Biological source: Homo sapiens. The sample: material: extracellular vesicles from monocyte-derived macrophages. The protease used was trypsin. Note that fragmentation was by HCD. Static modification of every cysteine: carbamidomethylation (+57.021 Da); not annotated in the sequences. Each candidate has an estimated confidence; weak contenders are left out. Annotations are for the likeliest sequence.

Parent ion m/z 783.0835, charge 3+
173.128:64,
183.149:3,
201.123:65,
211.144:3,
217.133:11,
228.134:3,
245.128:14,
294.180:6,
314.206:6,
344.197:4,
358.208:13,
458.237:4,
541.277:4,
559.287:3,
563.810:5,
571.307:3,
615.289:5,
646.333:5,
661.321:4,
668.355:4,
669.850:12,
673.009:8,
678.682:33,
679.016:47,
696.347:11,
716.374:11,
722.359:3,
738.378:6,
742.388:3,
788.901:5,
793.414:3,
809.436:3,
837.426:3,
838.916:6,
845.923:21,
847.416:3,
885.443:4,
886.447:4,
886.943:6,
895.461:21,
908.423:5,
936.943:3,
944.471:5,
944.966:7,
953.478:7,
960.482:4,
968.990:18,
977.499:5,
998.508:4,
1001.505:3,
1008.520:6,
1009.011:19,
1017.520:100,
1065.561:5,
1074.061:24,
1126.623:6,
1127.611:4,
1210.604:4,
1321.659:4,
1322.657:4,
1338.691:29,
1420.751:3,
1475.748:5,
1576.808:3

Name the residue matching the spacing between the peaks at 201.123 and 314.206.
For a gap of 113.083, the match is leucine or isoleucine (L/I), with residue mass 113.084.

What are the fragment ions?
{"y3 +PNK": 358.208, "y5 +PC": 615.289, "y8 +LRN": 998.508, "y9++ +K": 563.810, "y11 +PD": 1338.691, "y11++": 669.850, "y12 +H": 1475.748, "y12++": 738.378, "y13 +T": 1576.808, "y13++": 788.901, "y14++ +N": 845.923, "y15++ +V": 895.461, "y16++ +F": 968.990, "y17++ +P": 1017.520, "y17+++": 678.682, "y18++ +L": 1074.061, "y18+++": 716.374, "b2 +TV": 201.123, "b3 +L": 314.206, "y11-NH3": 1321.659, "y15-H2O++": 886.447, "y15-NH3++": 886.943, "y16-NH3++": 960.482, "y17-H2O++": 1008.520, "y17-NH3++": 1009.011, "a2": 173.128, "int(LP-CO)": 183.149, "int(LP)": 211.144, "int(PF-CO)": 217.133, "int(PF)": 245.128, "int(PFV)": 344.197, "int(PFVN)": 458.237, "int(PFVNT)": 559.287, "int(PFVNTH)": 696.347, "y17+++ isotope": 679.016, "y11-NH3 isotope": 1322.657}

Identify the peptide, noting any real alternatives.
TVLPFVNTHPDKLRNPCPNK
Reliability: firm, 99%